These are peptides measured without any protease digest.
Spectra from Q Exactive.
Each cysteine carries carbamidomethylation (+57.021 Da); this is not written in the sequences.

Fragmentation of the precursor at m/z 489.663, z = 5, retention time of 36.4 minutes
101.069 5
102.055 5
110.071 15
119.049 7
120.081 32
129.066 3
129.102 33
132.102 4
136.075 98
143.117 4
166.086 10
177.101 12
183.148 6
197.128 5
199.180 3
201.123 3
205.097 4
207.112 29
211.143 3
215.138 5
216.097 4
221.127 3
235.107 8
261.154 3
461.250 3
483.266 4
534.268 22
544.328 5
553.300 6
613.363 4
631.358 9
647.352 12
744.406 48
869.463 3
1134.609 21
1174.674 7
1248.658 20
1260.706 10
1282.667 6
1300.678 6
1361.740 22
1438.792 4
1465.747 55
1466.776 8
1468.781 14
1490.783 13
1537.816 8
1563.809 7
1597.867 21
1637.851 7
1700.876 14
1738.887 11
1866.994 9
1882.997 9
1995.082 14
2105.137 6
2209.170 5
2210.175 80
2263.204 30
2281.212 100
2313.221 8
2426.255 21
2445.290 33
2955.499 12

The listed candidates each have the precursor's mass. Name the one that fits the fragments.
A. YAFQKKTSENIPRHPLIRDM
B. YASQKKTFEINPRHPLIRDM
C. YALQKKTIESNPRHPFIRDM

Selected: B, YASQKKTFEINPRHPLIRDM.

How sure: confident
Annotated peaks:
ion	m/z
y19	2281.212
imm(Y)	136.075
y18	2210.175
y6	744.406
imm(F)	120.081
y19-H2O	2263.204
a2	207.112
y11	1361.740
y4	534.268
y9	1134.609
y10	1248.658
imm(H)	110.071
y16	1995.082
b14	1700.876
y12	1490.783
y5	647.352
y14	1738.887
y15	1866.994
b2	235.107
y13	1637.851
b13	1563.809
internal PL-CO	183.148
y17-H2O	2105.137
imm(Q)	101.069
imm(E)	102.055
internal SQ	216.097
internal PL	211.143